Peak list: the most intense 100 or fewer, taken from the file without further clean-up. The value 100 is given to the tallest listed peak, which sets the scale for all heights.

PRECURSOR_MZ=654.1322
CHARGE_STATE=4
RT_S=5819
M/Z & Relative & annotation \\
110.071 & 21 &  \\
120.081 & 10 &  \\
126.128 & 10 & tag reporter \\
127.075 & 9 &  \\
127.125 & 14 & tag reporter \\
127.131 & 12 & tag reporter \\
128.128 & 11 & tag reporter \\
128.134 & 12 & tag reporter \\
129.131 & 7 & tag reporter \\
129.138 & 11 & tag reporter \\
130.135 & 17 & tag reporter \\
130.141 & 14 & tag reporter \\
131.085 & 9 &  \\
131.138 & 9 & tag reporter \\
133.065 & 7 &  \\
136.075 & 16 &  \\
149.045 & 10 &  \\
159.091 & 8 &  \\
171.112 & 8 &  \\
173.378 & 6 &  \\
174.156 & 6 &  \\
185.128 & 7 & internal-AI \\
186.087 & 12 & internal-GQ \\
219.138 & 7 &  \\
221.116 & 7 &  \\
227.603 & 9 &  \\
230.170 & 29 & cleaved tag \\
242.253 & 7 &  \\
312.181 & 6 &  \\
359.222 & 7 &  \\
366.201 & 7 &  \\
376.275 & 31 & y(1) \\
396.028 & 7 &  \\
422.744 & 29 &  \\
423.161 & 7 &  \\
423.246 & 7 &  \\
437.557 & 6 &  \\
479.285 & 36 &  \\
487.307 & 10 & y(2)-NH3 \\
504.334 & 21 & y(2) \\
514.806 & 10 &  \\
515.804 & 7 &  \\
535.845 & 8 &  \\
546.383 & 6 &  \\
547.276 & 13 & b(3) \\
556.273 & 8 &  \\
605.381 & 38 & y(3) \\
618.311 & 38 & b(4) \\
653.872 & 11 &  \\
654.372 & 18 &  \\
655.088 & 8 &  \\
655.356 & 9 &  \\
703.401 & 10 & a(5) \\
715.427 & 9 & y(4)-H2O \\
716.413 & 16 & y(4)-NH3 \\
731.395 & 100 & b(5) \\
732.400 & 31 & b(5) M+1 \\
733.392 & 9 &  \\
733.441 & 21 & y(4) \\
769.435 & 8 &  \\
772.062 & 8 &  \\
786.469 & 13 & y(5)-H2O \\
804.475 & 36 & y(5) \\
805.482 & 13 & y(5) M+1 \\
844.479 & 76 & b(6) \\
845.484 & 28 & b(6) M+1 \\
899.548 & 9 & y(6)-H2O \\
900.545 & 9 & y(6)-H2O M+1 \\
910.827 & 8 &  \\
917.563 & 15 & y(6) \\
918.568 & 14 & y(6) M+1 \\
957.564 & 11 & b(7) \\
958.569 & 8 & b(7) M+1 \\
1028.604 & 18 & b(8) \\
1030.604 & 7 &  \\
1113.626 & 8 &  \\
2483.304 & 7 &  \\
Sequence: (tmt)-MADAIILAIAGGQELLAQTQK(tmt) - 99%
Molecular formula: C110[13C]8H203N27[15N]2O34S | Matched intensity: 66% | Bond coverage: 12 of 20 | From protein: Protein transport protein Sec31A (Sec31a, Q3UPL0) | Observed mass: 2612.500 Da | Residues the ladder does not order: M1-D3, I9-L15

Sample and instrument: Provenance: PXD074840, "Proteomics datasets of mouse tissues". The sample originates from Mus musculus. Tissue lysis in RIPA, acetone precipitation, trypsin digestion, TMT11plex labelling, ZIC-HILIC glycopeptide enrichment; Vanquish Neo nanoLC, Orbitrap Exploris 240, DDA stepped HCD. Recorded for this sample: strain: C57BL/6N; sex: male and female mixed in TMT set. Digestion protease: trypsin. These are HCD spectra acquired on Orbitrap Exploris 240.